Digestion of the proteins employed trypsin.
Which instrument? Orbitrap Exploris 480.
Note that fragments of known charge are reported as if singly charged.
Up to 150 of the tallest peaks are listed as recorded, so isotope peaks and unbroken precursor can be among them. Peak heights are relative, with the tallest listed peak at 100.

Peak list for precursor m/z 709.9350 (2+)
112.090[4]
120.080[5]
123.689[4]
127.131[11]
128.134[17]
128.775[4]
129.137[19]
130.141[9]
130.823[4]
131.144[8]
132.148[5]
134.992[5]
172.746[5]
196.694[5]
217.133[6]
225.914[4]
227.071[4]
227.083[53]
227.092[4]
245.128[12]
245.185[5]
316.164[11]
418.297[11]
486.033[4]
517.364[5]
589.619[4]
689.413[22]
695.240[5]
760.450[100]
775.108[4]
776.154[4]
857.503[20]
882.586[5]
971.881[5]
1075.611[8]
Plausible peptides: {"(+304.21)-LVGDAPFAVIL": "99%"}
Modified residues: a TMTpro tag on the N-terminus
Precursor mass error: +3.5 ppm
Matched intensity: 68%
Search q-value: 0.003
Termini: one end was not made by the enzyme
Stretches of unproven order: G3-D4, F7-A8
Fragment assignments:
760.450 → b5+
689.413 → b4+
857.503 → b6+
129.137 → tag reporter
128.134 → tag reporter
245.128 → internal-PF
127.131 → tag reporter
316.164 → internal-APF
418.297 → b1+
130.141 → tag reporter
131.144 → tag reporter
1075.611 → b8+
217.133 → internal-PF-CO
245.185 → y2+
517.364 → b2+
132.148 → tag reporter
120.080 → immonium F